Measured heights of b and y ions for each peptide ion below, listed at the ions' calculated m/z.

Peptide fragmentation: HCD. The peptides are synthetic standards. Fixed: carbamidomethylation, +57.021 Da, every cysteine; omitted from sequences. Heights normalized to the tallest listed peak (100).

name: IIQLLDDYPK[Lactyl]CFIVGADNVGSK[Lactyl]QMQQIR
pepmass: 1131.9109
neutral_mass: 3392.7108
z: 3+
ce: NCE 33
peaks:
- [175.119, 25, "y1"]
- [227.175, 13, "b2"]
- [288.203, 12, "y2"]
- [355.234, 51, "b3"]
- [416.262, 16, "y3"]
- [468.318, 24, "b4"]
- [502.271, 3, "y7 2+"]
- [544.320, 18, "y4"]
- [581.402, 10, "b5"]
- [623.832, 1, "y10 2+"]
- [636.348, 2, "b10 2+"]
- [675.361, 21, "y5"]
- [696.429, 3, "b6"]
- [803.419, 26, "y6"]
- [811.456, 10, "b7"]
- [974.519, 20, "b8"]
- [1003.535, 13, "y7"]
- [1071.572, 1, "b9"]
- [1090.567, 16, "y8"]
- [1147.589, 100, "y9"]
- [1162.080, 1, "y19 2+"]
- [1246.657, 16, "y10"]
- [1271.688, 3, "b10"]
- [1360.700, 16, "y11"]
- [1475.727, 13, "y12"]
- [1489.736, 1, "b25 2+"]
- [1546.764, 8, "y13"]
- [1603.786, 39, "y14"]
- [1702.854, 16, "y15"]
- [1815.938, 2, "y16"]
- [1963.007, 2, "y17"]

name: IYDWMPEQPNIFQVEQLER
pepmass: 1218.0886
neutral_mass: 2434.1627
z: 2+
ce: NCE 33
peaks:
- [175.119, 39, "y1"]
- [277.155, 13, "b2"]
- [392.182, 54, "b3"]
- [1048.542, 28, "y8"]
- [1372.722, 100, "y11"]
- [1500.781, 15, "y12"]
- [1726.876, 91, "y14"]

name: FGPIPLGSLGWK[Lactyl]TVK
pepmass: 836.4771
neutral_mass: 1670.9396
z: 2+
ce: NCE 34
peaks:
- [147.113, 6, "y1"]
- [205.097, 5, "b2"]
- [246.181, 3, "y2"]
- [302.150, 42, "b3"]
- [347.229, 8, "y3"]
- [415.234, 6, "b4"]
- [512.287, 2, "b5"]
- [547.345, 15, "y4"]
- [629.364, 9, "y11 2+"]
- [733.424, 10, "y5"]
- [734.432, 3, "y13 2+"]
- [790.446, 22, "y6"]
- [903.530, 9, "y7"]
- [990.562, 8, "y8"]
- [1047.583, 35, "y9"]
- [1160.667, 13, "y10"]
- [1257.720, 100, "y11"]
- [1370.804, 3, "y12"]

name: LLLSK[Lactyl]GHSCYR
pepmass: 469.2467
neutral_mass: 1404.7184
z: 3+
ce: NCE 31
peaks:
- [175.119, 100, "y1"]
- [227.175, 44, "b2"]
- [314.207, 2, "b5 2+"]
- [338.182, 3, "y2"]
- [340.259, 1, "b3"]
- [361.656, 1, "y5 2+"]
- [390.166, 7, "y6 2+"]
- [490.224, 1, "y7 2+"]
- [646.824, 1, "y10 2+"]
- [779.325, 16, "y6"]

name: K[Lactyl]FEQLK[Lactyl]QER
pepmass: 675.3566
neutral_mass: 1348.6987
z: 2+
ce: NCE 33
peaks:
- [175.119, 15, "y1"]
- [304.162, 8, "y2"]
- [348.192, 22, "b2"]
- [373.214, 1, "y5 2+"]
- [432.220, 20, "y3"]
- [477.234, 18, "b3"]
- [575.299, 1, "y8 2+"]
- [605.293, 5, "b4"]
- [632.336, 34, "y4"]
- [718.377, 3, "b5"]
- [745.420, 32, "y5"]
- [873.479, 39, "y6"]
- [918.493, 1, "b6"]
- [1002.521, 100, "y7"]
- [1149.590, 44, "y8"]

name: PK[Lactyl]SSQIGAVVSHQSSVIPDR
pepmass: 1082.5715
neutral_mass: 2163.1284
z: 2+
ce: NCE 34
peaks:
- [175.119, 30, "y1"]
- [290.146, 3, "y2"]
- [298.176, 53, "b2"]
- [385.208, 31, "b3"]
- [387.199, 55, "y3"]
- [472.240, 9, "b4"]
- [500.283, 14, "y4"]
- [599.351, 5, "y5"]
- [600.299, 31, "b5"]
- [632.338, 7, "b12 2+"]
- [713.383, 11, "b6"]
- [726.384, 4, "y14 2+"]
- [773.415, 19, "y7"]
- [841.441, 8, "b8"]
- [846.955, 5, "y16 2+"]
- [901.474, 15, "y8"]
- [940.510, 7, "b9"]
- [1038.533, 24, "y9"]
- [1125.565, 48, "y10"]
- [1224.633, 44, "y11"]
- [1263.669, 5, "b12"]
- [1323.702, 24, "y12"]
- [1391.728, 5, "b13"]
- [1394.739, 14, "y13"]
- [1451.760, 100, "y14"]
- [1564.844, 30, "y15"]
- [1565.792, 23, "b15"]
- [1664.860, 6, "b16"]
- [1692.903, 11, "y16"]
- [1777.944, 10, "b17"]
- [1779.935, 7, "y17"]
- [1866.967, 21, "y18"]

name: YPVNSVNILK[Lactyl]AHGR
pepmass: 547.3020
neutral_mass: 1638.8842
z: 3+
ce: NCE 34
peaks:
- [175.119, 31, "y1"]
- [185.103, 9, "y3 2+"]
- [220.622, 4, "y4 2+"]
- [232.140, 26, "y2"]
- [261.123, 15, "b2"]
- [320.680, 12, "y5 2+"]
- [360.192, 6, "b3"]
- [369.199, 37, "y3"]
- [377.222, 11, "y6 2+"]
- [433.764, 3, "y7 2+"]
- [440.236, 74, "y4"]
- [474.235, 3, "b4"]
- [490.785, 6, "y8 2+"]
- [540.320, 4, "y9 2+"]
- [561.267, 5, "b5"]
- [583.836, 5, "y10 2+"]
- [636.353, 31, "b11 2+"]
- [640.353, 100, "y5"]
- [640.857, 16, "y11 2+"]
- [660.335, 3, "b6"]
- [690.391, 10, "y12 2+"]
- [738.918, 4, "y13 2+"]
- [753.437, 72, "y6"]
- [774.378, 20, "b7"]
- [866.521, 18, "y7"]
- [887.462, 9, "b8"]
- [980.564, 40, "y8"]
- [1000.546, 3, "b9"]
- [1079.632, 8, "y9"]
- [1166.664, 7, "y10"]
- [1280.707, 6, "y11"]

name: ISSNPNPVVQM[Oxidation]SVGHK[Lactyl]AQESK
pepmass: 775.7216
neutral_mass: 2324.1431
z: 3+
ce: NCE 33
peaks:
- [147.113, 12, "y1"]
- [201.123, 34, "b2"]
- [234.145, 17, "y2"]
- [363.187, 7, "y3"]
- [402.198, 11, "b4"]
- [491.246, 8, "y4"]
- [562.283, 16, "y5"]
- [645.311, 7, "y11 2+"]
- [709.341, 6, "y12 2+"]
- [758.875, 22, "y13 2+"]
- [762.399, 9, "y6"]
- [808.409, 8, "y14 2+"]
- [856.935, 100, "y15 2+"]
- [899.458, 10, "y7"]
- [913.957, 17, "y16 2+"]
- [956.480, 31, "y8"]
- [962.483, 42, "y17 2+"]
- [1055.548, 5, "y9"]
- [1063.021, 6, "y19 2+"]
- [1142.580, 17, "y10"]
- [1289.615, 11, "y11"]
- [1417.674, 13, "y12"]
- [1516.742, 16, "y13"]
- [1712.864, 7, "y15"]